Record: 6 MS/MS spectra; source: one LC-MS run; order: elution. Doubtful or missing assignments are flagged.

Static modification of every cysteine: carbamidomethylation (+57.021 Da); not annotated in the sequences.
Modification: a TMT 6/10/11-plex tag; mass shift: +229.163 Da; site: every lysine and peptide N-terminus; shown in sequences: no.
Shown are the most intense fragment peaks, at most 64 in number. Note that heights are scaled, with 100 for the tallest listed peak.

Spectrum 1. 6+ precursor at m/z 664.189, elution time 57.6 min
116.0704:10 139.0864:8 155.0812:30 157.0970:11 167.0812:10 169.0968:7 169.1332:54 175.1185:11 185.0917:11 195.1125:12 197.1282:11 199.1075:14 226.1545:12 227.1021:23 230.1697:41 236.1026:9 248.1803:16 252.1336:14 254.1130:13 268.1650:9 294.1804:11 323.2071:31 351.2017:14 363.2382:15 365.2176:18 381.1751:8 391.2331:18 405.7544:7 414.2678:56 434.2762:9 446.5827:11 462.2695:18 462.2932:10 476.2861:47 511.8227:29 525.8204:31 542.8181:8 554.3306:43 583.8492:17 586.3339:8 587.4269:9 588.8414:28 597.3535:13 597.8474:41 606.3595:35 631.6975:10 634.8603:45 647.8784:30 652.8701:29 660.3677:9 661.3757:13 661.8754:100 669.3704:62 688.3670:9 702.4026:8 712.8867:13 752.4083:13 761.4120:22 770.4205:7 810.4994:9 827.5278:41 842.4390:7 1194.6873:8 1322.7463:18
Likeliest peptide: KYGGSVGSQPPPVAPEPGPVPSS[Phospho]PSQEPPTKR at M+1
Probability: 80%
Other possibilities: KYGGSVGSQPPPVAPEPGPVPS[Phospho]SPSQEPPTKR at M+1 (5%)
Organism: Homo sapiens
Labelled peaks for the leading candidate: 661.88 b9^2 | 669.37 y10-H3PO4^2 | 414.27 y5^2 | 169.13 internal PV-CO | 476.29 b5^2 | 634.86 y9^2 | 554.33 b7^2 | 230.17 whole tag | 597.85 b8^2 | 827.53 y5 | 525.82 b6^2 | 155.08 internal PG | 652.87 b9-H2O^2 | 588.84 b8-H2O^2 | 227.10 internal PE | 761.41 y12-H3PO4^2 | 462.27 internal PPPVA | 365.22 internal PPVA | 1322.75 b9 | 391.23 internal PPPV | 351.20 internal PGPV | 199.11 internal PT | 252.13 internal PGP | 712.89 y11-H3PO4^2 | 195.11 internal PP | 185.09 internal PS | 175.12 y1 | 197.13 internal PV | 294.18 internal PPV | 157.10 internal VG | 167.08 internal PS-H2O | 587.43 b1 | 810.50 y5-NH3 | 268.17 internal PVA | 586.33 y8^2 | 381.18 internal PEPG | 542.82 y7^2 | 1194.69 b8 | 405.75 y5-NH3^2 | 169.10 internal AP

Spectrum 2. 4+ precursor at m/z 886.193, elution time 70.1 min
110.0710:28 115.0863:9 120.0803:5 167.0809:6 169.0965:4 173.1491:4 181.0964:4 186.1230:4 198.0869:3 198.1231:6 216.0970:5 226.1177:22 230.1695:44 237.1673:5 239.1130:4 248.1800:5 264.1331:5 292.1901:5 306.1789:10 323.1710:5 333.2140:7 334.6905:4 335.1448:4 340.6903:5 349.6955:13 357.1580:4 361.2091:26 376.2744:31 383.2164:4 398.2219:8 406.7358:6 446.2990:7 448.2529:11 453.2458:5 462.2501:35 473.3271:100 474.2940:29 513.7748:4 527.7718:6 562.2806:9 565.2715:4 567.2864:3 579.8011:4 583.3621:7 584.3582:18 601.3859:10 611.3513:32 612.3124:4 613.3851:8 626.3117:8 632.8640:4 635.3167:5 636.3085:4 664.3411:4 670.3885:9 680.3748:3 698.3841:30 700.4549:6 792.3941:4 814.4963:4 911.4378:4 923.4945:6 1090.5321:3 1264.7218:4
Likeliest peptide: MIHSPQMS[Phospho]QFQSLTHQSPPQQNVQPK
Probability: 70%
Other possibilities: MIHSPQMSQFQSLTHQS[Phospho]PPQQNVQPK (20%); MIHSPQMSQFQS[Phospho]LTHQSPPQQNVQPK (5%)
Organism: Homo sapiens
Labelled peaks for the leading candidate: 473.33 y2 | 230.17 whole tag | 462.25 b6^2 | 611.35 b3 | 376.27 y1 | 698.38 b4 | 474.29 b2 | 110.07 imm. H | 361.21 b1 | 226.12 internal PQ | 584.36 y3-NH3 | 349.70 b4^2 | 601.39 y3 | 306.18 b3^2 | 562.28 b8-H3PO4^2 | 670.39 a4 | 398.22 b5^2 | 626.31 b9-H3PO4^2 | 446.30 a2 | 333.21 a1 | 583.36 a3 | 923.49 b6 | 527.77 b7^2 | 198.12 internal PQ-CO | 700.45 y4 | 340.69 b4-H2O^2 | 120.08 imm. F | 216.10 internal QS | 453.25 b6-H2O^2 | 237.17 y2^2 | 323.17 internal PPQ | 1264.72 y9 | 239.11 internal TH | 357.16 internal PQM | 632.86 y9^2 | 814.50 y5 | 565.27 internal PPQQN | 664.34 internal PPQQNV | 680.37 b4-H2O | 567.29 internal PQQNV | 198.09 internal QS-H2O | 1090.53 b17-H3PO4^2

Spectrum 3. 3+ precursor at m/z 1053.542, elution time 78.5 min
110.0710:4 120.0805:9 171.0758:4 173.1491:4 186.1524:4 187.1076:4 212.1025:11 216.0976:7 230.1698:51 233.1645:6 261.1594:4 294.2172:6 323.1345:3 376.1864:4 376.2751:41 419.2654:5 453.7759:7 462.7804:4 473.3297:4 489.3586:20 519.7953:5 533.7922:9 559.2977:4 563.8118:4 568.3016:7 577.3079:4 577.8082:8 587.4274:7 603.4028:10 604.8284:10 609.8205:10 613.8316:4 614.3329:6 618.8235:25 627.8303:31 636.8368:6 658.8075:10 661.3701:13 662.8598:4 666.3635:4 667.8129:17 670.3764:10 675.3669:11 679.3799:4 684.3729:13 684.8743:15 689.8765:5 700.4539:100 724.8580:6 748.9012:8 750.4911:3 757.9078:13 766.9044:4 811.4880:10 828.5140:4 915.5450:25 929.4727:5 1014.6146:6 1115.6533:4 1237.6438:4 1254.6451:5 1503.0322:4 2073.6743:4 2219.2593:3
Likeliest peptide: KYSS[Phospho]CSTIFLDDSTVSQPNLK at M+1
Probability: 80%
Other possibilities: KYS[Phospho]SCSTIFLDDSTVSQPNLK at M+1 (15%)
Organism: Homo sapiens
Labelled peaks for the leading candidate: 700.45 y4 | 230.17 whole tag | 376.28 y1 | 627.83 b7-H3PO4^2 | 915.55 y6 | 489.36 y2 | 667.81 b7-H2O^2 | 684.87 b8-H3PO4^2 isotope | 757.91 b9-H3PO4^2 | 684.37 b8-H3PO4^2 | 212.10 internal PN | 811.49 y5-NH3 | 603.40 y3 | 120.08 imm. F | 533.79 b5-H3PO4^2 | 577.81 b6-H3PO4^2 isotope | 587.43 b1 | 453.78 b4-H3PO4^2 | 216.10 internal SQ | 294.22 b1^2 | 1014.61 y7 | 233.16 internal IF-CO | 929.47 b12-H3PO4^2 | 419.27 b3^2 | 1254.65 b7-H3PO4 | 1115.65 y8 | 577.31 b6-H3PO4^2 | 187.11 internal VS | 376.19 internal FLD | 828.51 y5 | 261.16 internal IF | 750.49 b2

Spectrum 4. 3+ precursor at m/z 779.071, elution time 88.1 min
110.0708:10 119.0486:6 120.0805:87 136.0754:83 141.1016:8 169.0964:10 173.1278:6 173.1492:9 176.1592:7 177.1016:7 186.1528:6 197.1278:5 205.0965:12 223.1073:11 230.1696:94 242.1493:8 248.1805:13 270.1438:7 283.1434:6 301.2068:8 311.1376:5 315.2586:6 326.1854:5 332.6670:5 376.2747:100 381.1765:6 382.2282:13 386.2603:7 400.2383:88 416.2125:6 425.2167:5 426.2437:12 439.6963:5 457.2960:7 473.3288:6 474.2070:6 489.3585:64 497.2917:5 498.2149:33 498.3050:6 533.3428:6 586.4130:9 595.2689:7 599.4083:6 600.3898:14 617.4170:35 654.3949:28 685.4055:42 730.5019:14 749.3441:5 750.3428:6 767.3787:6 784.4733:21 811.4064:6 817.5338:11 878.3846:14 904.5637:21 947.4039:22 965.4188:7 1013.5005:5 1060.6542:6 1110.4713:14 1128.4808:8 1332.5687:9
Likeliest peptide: ST[Phospho]PPGESYFGVSSLQLK
Probability: 80%
Other possibilities: S[Phospho]TPPGESYFGVSSLQLK (20%)
Organism: Homo sapiens
Labelled peaks for the leading candidate: 376.27 y1 | 230.17 whole tag | 400.24 b2-H3PO4 | 120.08 imm. F | 136.08 imm. Y | 489.36 y2 | 617.42 y3 | 498.21 b2 | 947.40 b7-H2O | 904.56 y6 | 730.50 y4 | 878.38 b6 | 1110.47 b8-H2O | 600.39 y3-NH3 | 205.10 internal FG | 817.53 y5 | 1332.57 b10 | 242.15 internal LQ | 1128.48 b8 | 965.42 b7 | 177.10 internal FG-CO | 595.27 b3 | 416.21 internal SSLQ | 599.41 y3-H2O | 381.18 internal PPGE | 1060.65 y8 | 283.14 internal YF-CO | 311.14 internal YF | 497.29 b3-H3PO4 | 749.34 b5

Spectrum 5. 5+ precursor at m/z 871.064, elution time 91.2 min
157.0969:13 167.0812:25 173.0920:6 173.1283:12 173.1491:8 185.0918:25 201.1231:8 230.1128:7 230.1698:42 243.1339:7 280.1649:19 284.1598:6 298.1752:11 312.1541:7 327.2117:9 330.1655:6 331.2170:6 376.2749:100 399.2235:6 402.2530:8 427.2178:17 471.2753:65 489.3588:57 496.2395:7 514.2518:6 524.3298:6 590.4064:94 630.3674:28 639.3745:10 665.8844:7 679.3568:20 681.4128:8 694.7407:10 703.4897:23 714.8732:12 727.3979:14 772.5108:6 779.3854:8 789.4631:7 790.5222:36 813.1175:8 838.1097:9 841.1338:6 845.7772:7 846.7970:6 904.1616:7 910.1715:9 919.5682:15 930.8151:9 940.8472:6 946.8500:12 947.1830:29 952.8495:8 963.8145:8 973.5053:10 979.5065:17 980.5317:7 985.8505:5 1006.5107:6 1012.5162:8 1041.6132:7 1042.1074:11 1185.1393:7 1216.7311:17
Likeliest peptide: TAS[Phospho]PLPLRPDAPVEKS[Phospho]PEETATQVPSLESLTLK at M+2
Probability: 70%
Other possibilities: TAS[Phospho]PLPLRPDAPVEKSPEET[Phospho]ATQVPSLESLTLK at M+2 (10%); TAS[Phospho]PLPLRPDAPVEKSPEETAT[Phospho]QVPSLESLTLK at M+2 (10%)
Organism: Homo sapiens
Labelled peaks for the leading candidate: 376.27 y1 | 590.41 y3 | 471.28 b3-H3PO4 | 489.36 y2 | 230.17 whole tag | 790.52 y5 | 630.37 b10-H3PO4^2 | 167.08 internal PS-H2O | 185.09 internal PS | 703.49 y4 | 679.36 b10^2 | 280.16 internal PSL-H2O | 1216.73 y9 | 427.22 internal PSLE | 919.57 y6 | 157.10 internal PS-CO | 173.13 internal SL-CO | 714.87 b11^2 | 298.18 internal PSL | 779.39 b5 | 681.41 b5-H3PO4 | 402.25 b2 | 201.12 internal SL | 665.88 b11-H3PO4^2 | 312.15 internal SLE-H2O | 243.13 internal LE | 230.11 internal TQ | 524.33 b8-H3PO4^2 | 173.09 internal TA | 330.17 internal SLE | 772.51 y5-H2O | 284.16 internal VPS | 514.25 internal PSLES | 331.22 b1

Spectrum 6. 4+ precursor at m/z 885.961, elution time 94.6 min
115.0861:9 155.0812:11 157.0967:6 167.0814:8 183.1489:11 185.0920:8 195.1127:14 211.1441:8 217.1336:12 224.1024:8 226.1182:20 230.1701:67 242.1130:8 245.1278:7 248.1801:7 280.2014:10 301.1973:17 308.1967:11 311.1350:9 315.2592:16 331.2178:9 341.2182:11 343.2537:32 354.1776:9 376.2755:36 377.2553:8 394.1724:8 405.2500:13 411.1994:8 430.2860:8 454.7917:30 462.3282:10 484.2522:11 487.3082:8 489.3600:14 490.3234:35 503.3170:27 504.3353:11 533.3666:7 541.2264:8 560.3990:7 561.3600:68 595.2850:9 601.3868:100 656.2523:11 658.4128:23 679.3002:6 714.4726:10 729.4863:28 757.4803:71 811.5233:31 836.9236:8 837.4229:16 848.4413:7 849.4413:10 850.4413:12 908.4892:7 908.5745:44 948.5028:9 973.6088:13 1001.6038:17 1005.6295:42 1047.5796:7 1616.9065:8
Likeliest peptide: LFAPVPFPSGSTEDVS[Phospho]PSGPQQPPPLPQK at M+1
Probability: 45%
Other possibilities: LFAPVPFPS[Phospho]GSTEDVSPSGPQQPPPLPQK at M+1 (15%); LFAPVPFPSGS[Phospho]TEDVSPSGPQQPPPLPQK at M+1 (15%); LFAPVPFPSGSTEDVSPS[Phospho]GPQQPPPLPQK at M+1 (10%)
Labelled peaks for the leading candidate: 601.39 y3 | 757.48 b5 | 561.36 b3 | 230.17 whole tag | 908.57 y6 | 1005.63 y7 | 376.28 y1 | 490.32 b2 | 343.25 b1 | 811.52 y5 | 454.79 y6^2 | 729.49 a5 | 503.32 y7^2 | 658.41 b4 | 226.12 internal PQ | 301.20 y3^2 | 1001.60 b7 | 315.26 a1 | 195.11 internal PP | 973.61 a7 | 405.25 internal PPPL | 217.13 internal PF-CO | 308.20 internal PPL | 504.34 y2 | 183.15 internal PL-CO | 155.08 internal GP | 714.47 y4 | 462.33 a2 | 354.18 internal PQQ | 595.29 internal PSGPQQ | 211.14 internal PL | 487.31 y2-NH3 | 242.11 internal PSG | 167.08 internal PS-H2O | 411.20 internal GPQQ | 185.09 internal PS | 224.10 internal PSG-H2O | 533.37 a3 | 245.13 internal PF | 157.10 internal PS-CO

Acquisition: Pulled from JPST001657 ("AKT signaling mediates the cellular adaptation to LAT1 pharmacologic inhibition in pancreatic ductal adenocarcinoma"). Organism of origin: Homo sapiens. Proteolysis was carried out with trypsin. MS/MS acquired on Q Exactive.